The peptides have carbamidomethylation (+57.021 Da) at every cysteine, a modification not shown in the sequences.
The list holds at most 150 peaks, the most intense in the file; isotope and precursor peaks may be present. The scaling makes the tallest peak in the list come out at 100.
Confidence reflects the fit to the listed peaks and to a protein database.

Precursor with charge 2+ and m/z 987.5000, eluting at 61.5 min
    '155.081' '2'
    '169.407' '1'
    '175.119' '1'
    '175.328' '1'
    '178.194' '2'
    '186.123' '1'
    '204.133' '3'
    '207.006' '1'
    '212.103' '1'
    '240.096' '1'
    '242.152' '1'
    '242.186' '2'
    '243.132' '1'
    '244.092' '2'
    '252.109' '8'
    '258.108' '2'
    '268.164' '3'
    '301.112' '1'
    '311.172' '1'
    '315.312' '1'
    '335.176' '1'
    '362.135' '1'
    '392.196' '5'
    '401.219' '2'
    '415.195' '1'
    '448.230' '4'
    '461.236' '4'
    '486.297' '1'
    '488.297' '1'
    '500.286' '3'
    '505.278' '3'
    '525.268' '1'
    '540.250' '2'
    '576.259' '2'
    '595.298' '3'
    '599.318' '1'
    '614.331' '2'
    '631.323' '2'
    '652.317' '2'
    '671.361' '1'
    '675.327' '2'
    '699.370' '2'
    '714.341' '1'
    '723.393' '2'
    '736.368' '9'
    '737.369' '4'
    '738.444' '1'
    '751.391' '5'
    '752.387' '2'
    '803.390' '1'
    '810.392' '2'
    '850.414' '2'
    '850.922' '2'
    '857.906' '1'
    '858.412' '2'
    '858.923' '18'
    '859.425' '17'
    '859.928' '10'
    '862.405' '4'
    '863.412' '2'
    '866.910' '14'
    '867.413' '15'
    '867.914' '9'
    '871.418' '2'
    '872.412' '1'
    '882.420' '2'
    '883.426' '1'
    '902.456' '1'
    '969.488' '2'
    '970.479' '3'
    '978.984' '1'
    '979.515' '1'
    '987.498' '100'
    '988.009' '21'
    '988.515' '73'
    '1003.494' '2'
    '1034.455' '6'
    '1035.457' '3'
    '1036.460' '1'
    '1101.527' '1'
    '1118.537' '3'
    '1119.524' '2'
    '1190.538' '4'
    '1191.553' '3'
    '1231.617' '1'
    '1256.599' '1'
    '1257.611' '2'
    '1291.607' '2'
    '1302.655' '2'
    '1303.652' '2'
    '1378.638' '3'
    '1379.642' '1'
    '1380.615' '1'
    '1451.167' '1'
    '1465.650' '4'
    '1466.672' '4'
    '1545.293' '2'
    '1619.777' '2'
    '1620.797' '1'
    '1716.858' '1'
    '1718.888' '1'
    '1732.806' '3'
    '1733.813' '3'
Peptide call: KIPGISSTGVGDGGNELGMGK
ID confidence: 0.99
Could also be: -
Modified residues: none
Formula: C82H140N24O30S
Share of listed intensity explained: 41%
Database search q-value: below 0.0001
Organism: Homo sapiens
Fragment assignments: y2-H2O = 186.123, y2 = 204.133, b2 = 242.186, int. IPG = 268.164, int. GNE = 301.112, y3 = 335.176, y4 = 392.196, y5 = 505.278, y19-H2O++ = 857.906, y19-H2O++ M+1 = 858.412, y9 = 862.405, y9 M+1 = 863.412, y19++ = 866.910, y19++ M+1 = 867.413, y19++ M+2 = 867.914, precursor-NH3++ = 978.984, precursor++ = 987.498, y11 = 1034.455, y11 M+1 = 1035.457, y11 M+2 = 1036.460, y13 = 1190.538, y14 = 1291.607, y15 = 1378.638, y15 M+1 = 1379.642, y16 = 1465.650, y19 = 1732.806, y19 M+1 = 1733.813

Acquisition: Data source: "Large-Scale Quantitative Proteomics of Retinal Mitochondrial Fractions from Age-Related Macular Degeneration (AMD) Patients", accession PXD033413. The analysed material came from Homo sapiens. Sample conditions: material: retinal pigment epithelium, organelle-enriched fraction; clinical group: early AMD (Minnesota Grading System stage 2). Proteolytic enzyme: trypsin. Analysis was carried out on Orbitrap Fusion Lumos.